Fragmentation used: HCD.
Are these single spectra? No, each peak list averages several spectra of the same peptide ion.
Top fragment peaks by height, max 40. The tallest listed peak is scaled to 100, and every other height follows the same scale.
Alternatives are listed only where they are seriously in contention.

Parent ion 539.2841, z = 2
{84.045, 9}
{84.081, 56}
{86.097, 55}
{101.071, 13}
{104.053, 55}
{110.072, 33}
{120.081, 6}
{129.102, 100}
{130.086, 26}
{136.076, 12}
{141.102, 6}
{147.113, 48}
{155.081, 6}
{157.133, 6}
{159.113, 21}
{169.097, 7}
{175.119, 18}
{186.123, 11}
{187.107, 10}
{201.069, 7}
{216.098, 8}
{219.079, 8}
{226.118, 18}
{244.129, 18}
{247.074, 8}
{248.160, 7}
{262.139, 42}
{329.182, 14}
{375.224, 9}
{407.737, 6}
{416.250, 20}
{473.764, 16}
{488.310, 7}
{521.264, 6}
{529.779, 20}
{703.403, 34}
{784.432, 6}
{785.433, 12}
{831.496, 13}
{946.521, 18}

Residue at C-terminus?
Lysine, i.e. K.

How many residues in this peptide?
9 residues long.

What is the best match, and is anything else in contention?
MN[Deamidated]KSQLIDK
Assignment confidence: confident, 99%

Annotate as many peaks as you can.
| m/z | ion |
|---|---|
| 147.113 | y1 |
| 262.139 | y2 |
| 375.224 | y3 |
| 488.310 | y4 |
| 703.403 | y6 |
| 831.496 | y7 |
| 416.250 | y7++ |
| 946.521 | y8 |
| 473.764 | y8++ |
| 247.074 | b2 |
| 129.102 | y1-H2O |
| 130.086 | y1-NH3 |
| 244.129 | y2-H2O |
| 407.737 | y7-NH3++ |
| 219.079 | a2 |
| 216.098 | int(SQ) |
| 329.182 | int(SQL) |
| 84.045 | Q-NH3 immonium |
| 84.081 | K-NH3 immonium |
| 86.097 | L/I immonium |
| 101.071 | Q immonium |
| 104.053 | M immonium |